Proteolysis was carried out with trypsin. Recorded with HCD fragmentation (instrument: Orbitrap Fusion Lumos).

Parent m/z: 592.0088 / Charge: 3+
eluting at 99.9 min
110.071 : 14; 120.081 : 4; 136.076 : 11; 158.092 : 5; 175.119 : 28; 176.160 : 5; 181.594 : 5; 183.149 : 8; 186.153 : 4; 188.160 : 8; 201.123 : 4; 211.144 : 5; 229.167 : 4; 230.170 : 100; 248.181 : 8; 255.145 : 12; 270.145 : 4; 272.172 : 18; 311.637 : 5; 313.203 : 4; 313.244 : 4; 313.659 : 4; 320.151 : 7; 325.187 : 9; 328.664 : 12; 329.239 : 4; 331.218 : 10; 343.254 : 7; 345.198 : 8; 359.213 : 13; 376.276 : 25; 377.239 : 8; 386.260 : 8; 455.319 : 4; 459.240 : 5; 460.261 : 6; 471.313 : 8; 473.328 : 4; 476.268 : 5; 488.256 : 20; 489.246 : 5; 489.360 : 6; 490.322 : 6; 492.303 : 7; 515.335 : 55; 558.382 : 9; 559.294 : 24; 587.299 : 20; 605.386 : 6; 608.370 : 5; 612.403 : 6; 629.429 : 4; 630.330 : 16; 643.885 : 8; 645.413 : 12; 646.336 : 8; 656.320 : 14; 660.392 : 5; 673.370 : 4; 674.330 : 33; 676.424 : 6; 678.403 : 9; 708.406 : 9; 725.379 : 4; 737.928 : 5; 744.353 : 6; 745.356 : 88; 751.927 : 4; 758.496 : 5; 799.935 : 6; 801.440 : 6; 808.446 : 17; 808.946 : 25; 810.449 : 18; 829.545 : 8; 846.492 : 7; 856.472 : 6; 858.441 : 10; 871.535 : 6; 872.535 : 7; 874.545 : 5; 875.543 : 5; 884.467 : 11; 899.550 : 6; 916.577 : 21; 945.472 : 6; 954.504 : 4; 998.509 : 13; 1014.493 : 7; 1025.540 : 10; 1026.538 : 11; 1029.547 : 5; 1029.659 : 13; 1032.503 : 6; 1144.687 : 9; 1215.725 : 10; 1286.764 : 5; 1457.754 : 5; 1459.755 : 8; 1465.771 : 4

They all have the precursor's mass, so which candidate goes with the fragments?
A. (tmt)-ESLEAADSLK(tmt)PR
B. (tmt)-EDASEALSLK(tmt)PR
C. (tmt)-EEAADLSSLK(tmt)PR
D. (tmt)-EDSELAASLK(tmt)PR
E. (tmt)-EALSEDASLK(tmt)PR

Select C ((tmt)-EEAADLSSLK(tmt)PR). How many b and y ions does each candidate match? 9 for A, 9 for B, 22 for C, 9 for D and 9 for E.

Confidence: 0.99
Ion assignments: 158.092 y1-17; 175.119 y1; 230.170 tag ion; 255.145 y2-17; 272.172 y2; 331.218 a1; 359.213 b1; 460.261 a2; 488.256 b2; 515.335 y7^2; 558.382 SLK(tmt) internal; 559.294 b3; 608.370 y9^2; 612.403 y3-17; 629.429 y3; 630.330 b4; 643.885 y10^2; 645.413 SSLK(tmt) internal; 708.406 y11^2; 745.356 b5; 751.927 b10^2; 829.545 y5; 858.441 b6; 899.550 y6-17; 916.577 y6; 945.472 b7; 1014.493 b8-18; 1029.659 y7; 1032.503 b8; 1144.687 y8; 1215.725 y9; 1286.764 y10